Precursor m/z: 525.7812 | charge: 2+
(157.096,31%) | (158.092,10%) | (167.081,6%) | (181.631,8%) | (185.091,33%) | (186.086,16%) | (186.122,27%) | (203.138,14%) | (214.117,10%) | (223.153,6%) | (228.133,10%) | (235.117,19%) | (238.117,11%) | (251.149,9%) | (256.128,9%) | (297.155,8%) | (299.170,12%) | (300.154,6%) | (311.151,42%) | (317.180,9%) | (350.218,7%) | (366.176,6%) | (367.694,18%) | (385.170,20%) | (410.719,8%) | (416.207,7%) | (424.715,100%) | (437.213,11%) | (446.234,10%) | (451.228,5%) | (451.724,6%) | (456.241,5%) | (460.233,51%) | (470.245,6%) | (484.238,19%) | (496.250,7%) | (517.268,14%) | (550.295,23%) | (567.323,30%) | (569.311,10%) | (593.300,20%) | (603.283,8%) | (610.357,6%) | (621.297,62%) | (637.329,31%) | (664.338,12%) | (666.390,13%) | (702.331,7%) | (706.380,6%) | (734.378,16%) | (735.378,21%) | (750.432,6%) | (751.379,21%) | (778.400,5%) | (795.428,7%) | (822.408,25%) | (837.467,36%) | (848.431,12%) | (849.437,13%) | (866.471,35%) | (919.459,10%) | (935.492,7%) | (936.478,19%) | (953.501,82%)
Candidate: PSAEVHINAL (confident, 99%)
Theoretical neutral mass: 1049.5506 Da; Precursor mass error: -2.6 ppm; Bonds covered: 9 of 9; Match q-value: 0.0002; Species: Saccharomyces cerevisiae; Observed mass: 1049.548 Da
Matched peaks: 157.096 is a2; 158.092 is internal NA-CO; 167.081 is b2-H2O; 185.091 is b2; 186.086 is internal NA; 203.138 is y2; 223.153 is internal HI-CO; 228.133 is a3; 238.117 is b3-H2O; 251.149 is internal HI; 256.128 is b3; 299.170 is y3-H2O; 300.154 is y3-NH3; 311.151 is b6++; 317.180 is y3; 350.218 is internal VHI; 366.176 is internal EVH; 367.694 is b7++; 385.170 is b4; 424.715 is b8++; 437.213 is internal AEVH; 451.228 is b9-H2O++; 451.724 is b9-NH3++; 456.241 is a5; 460.233 is b9++; 484.238 is b5; 517.268 is p-NH3++; 550.295 is y5-NH3; 567.323 is y5; 593.300 is a6; 603.283 is b6-H2O; 621.297 is b6; 666.390 is y6; 706.380 is a7; 734.378 is b7; 778.400 is y7-NH3; 795.428 is y7; 849.437 is y8-NH3; 866.471 is y8; 919.459 is b9; 935.492 is y9-H2O; 936.478 is y9-NH3; 953.501 is y9

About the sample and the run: Source species: Saccharomyces cerevisiae. The sample: strain: BY4741; material: isolated vacuoles; genotype: vps35 deletion; time: stationary phase. Digestion enzyme: trypsin. Instrument and fragmentation method: Orbitrap Eclipse, HCD.